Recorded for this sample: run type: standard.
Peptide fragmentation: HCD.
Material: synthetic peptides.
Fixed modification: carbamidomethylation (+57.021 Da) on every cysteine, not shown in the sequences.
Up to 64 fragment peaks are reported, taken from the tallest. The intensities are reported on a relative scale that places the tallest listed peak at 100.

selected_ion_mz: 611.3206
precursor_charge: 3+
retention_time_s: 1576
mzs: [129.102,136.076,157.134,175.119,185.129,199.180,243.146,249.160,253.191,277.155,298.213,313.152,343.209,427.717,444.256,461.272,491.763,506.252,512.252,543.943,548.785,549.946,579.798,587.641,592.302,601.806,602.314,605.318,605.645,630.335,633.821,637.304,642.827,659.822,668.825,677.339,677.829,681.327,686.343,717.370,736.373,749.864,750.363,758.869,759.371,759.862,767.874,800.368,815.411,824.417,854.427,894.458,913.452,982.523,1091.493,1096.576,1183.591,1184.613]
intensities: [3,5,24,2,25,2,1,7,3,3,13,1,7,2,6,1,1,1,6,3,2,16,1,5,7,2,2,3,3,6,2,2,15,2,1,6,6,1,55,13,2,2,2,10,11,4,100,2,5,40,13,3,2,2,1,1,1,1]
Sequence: ALIYSTSNKHSWTPAR [0.99]
Chemical formula: C82H126N24O24 | Monoisotopic mass: 1830.9377 Da | Precursor mass error: +1.2 ppm | Order not shown by the fragments: P14-A15
Fragment ions:
136.076,Y immonium
157.134,a2
175.119,y1
185.129,b2
243.146,internal-NK
249.160,internal-IY-CO
277.155,internal-IY
298.213,b3
343.209,y3
427.717,y7^2
444.256,y4
461.272,b4
491.763,y8^2
512.252,y13^3
548.785,y9^2
549.946,y14^3
587.641,y15^3
592.302,y10^2
605.318,precursor-H2O^3
605.645,precursor-NH3^3
630.335,y5
633.821,y11-H2O^2
642.827,y11^2
677.339,y12-H2O^2
677.829,y12-NH3^2
686.343,y12^2
717.370,y6
736.373,b13-H2O^2
758.869,y13-H2O^2
759.371,y13-H2O^2 iso1
767.874,y13^2
815.411,y14-H2O^2
824.417,y14^2
854.427,y7
982.523,y8
1096.576,y9
1183.591,y10
1184.613,b11-H2O